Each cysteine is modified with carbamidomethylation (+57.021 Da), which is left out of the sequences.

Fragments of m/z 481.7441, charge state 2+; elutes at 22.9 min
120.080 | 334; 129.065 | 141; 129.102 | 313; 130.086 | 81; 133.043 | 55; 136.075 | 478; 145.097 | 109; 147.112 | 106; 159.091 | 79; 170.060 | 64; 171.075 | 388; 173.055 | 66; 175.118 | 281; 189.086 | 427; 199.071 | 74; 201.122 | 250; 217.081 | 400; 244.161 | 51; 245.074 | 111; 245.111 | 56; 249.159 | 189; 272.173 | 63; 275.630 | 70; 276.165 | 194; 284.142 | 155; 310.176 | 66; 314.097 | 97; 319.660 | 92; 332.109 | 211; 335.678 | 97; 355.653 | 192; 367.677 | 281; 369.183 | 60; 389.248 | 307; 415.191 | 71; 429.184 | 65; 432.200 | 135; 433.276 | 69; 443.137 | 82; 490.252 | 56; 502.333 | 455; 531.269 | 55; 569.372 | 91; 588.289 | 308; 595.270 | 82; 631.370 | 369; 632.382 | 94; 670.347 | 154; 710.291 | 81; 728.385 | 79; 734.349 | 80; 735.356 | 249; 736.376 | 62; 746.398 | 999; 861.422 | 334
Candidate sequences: {"TDDELLTR": 0.99}
Modifications: none
Monoisotopic mass: 961.4716 Da
Precursor mass error: +2.1 ppm
Share of listed intensity explained: 45%
Cleavages seen: 7 of 7
Protein: Adenomatous polyposis coli protein-related protein 1 (apr-1, Q21227)
Position in protein: 768-775
Protein's organism: Caenorhabditis elegans
Order taken from the database: none
Marked peaks:
| m/z | ion |
|---|---|
| 175.118 | y1+ |
| 276.165 | y2+ |
| 389.248 | y3+ |
| 502.333 | y4+ |
| 631.370 | y5+ |
| 746.398 | y6+ |
| 861.422 | y7+ |
| 217.081 | b2+ |
| 332.109 | b3+ |
| 728.385 | y6-H2O+ |
| 199.071 | b2-H2O+ |
| 314.097 | b3-H2O+ |
| 443.137 | b4-H2O+ |
| 189.086 | a2+ |
| 245.074 | int. DE |

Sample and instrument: Species sampled: Caenorhabditis elegans. Sample conditions: material: embryos; treatment: heat stress (26 °C); extract: GFP-Trap immunoprecipitation. Proteins were proteolysed with trypsin. Acquisition: HCD on Orbitrap Exploris 480.